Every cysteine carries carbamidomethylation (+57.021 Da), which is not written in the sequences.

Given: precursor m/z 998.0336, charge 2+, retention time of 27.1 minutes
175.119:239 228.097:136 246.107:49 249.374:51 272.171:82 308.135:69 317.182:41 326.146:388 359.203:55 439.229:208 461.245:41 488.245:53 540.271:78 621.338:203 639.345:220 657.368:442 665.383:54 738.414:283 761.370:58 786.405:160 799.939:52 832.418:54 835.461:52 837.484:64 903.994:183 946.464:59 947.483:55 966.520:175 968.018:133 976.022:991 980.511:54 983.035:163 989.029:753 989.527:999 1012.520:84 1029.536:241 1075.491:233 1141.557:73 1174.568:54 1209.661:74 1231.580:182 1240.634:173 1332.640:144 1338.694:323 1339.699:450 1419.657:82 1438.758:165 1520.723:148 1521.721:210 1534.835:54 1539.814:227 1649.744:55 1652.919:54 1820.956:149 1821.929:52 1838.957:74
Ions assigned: y_1+ +R (175.119), y_5+ (461.245), y_7+ +PV (657.368), y_8+ +E (786.405), y_10+ +SR (1029.536), y_16++ (835.461), y_17++ +H (903.994), b_3+ +TSH (326.146), b_4+ +I (439.229), b_5+ +T (540.271), b_6+ +V (639.345), b_7+ +V (738.414), b_8+ +V (837.484), b_9+ +E (966.520), b_11+ +SR (1209.661), b_12+ +E (1338.694), b_14+ +PV (1534.835), b_18+ (1820.956), y_10-NH3+ (1012.520), y_11-NH3+ (1141.557), y_12-NH3+ (1240.634), y_13-NH3+ (1339.699), y_14-NH3+ (1438.758), y_15-NH3+ (1539.814), y_16-NH3+ (1652.919), b_3-H2O+ (308.135), b_6-H2O+ (621.338), parent-H2O++ (989.029), parent-NH3++ (989.527)
Putative peptide: TSHITVVVESREPVSAAGR
ID confidence: firm, 99%
Formula: C84H143N27O29
Calculated mass: 1994.0545 Da
Matched intensity: 66%
Bond coverage: 12 of 18
Protein: Large ribosomal subunit protein uL22 (rplV, Q0RRR6)
Position in protein: 114-132
Protein's organism: Frankia alni
Measured neutral mass: 1994.053 Da
Further peaks fit a co-eluting peptide: STGVETSTGVENATTAESPR, charge 2, m/z 997.47; its peaks: b_3+ (246.107), y_2+ (272.171), y_3+ (359.203), y_4+ (488.245), y_8+ (832.418), y_9+ (946.464), y_11+ (1174.568), y_13+ (1332.640), y_15+ (1520.723)

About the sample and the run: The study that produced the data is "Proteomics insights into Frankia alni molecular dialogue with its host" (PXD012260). The sample under study is from Frankia alni ACN14a. Sample conditions: strain: ACN14a. Proteolysis was carried out with trypsin. These spectra were measured on Q Exactive.